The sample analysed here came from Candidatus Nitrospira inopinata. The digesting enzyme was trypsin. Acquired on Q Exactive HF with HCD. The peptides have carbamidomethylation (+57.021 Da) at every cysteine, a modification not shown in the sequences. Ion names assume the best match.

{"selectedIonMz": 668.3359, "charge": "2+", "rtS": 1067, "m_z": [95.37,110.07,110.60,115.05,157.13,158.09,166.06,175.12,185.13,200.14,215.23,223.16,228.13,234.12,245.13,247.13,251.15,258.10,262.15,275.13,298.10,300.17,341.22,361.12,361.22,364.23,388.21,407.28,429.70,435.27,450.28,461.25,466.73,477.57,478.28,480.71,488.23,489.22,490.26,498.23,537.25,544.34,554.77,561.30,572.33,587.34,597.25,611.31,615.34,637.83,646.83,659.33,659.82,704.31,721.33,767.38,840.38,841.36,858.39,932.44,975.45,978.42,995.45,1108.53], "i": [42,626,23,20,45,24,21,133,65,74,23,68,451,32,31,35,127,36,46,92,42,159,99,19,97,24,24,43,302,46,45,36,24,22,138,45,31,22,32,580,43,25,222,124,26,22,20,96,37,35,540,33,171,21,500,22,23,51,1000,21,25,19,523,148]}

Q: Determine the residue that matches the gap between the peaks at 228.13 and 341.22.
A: The gap comes to 113.09. The residue that fits is leucine or isoleucine (L/I), residue mass 113.08.

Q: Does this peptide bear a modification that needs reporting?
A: Reportable modification: yes; carbamylation on the N-terminus.

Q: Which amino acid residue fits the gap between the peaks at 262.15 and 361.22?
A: The separation is 99.07, consistent with valine (V) at residue mass 99.07.

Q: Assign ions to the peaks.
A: [(858.39, "y7"), (110.07, "H immonium"), (498.23, "y8++"), (995.45, "y8"), (721.33, "y6"), (228.13, "b2"), (429.70, "y7++"), (554.77, "y9++"), (659.82, "precursor-NH3++"), (1108.53, "y9"), (478.28, "b4"), (175.12, "y1"), (251.15, "int. LH"), (561.30, "y5"), (341.22, "b3"), (361.22, "y3"), (611.31, "y10++"), (275.13, "int. HH"), (200.14, "a2"), (223.16, "int. LH-CO"), (841.36, "y7-NH3"), (262.15, "y2"), (450.28, "a4"), (298.10, "int. HC"), (615.34, "b5"), (247.13, "int. HH-CO"), (659.33, "precursor-H2O++"), (490.26, "y4"), (488.23, "b8++"), (245.13, "y2-NH3"), (975.45, "b8"), (388.21, "int. LHH"), (158.09, "y1-NH3"), (364.23, "int. ILH"), (840.38, "y7-H2O"), (489.22, "y8-H2O++"), (587.34, "a5"), (704.31, "y6-NH3"), (115.05, "b1"), (978.42, "y8-NH3"), (361.12, "int. CAE")]

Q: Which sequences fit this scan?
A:
#1 [Carbamyl]-AILHHCAEVSR - good, 85%

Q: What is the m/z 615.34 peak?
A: m/z 615.34, ion b5, the first 5 residues (AILHH), charge 1+.

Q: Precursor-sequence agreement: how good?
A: The calculated m/z is 668.3330, so the error is +4.4 ppm.

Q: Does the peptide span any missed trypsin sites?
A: Missed sites: 0.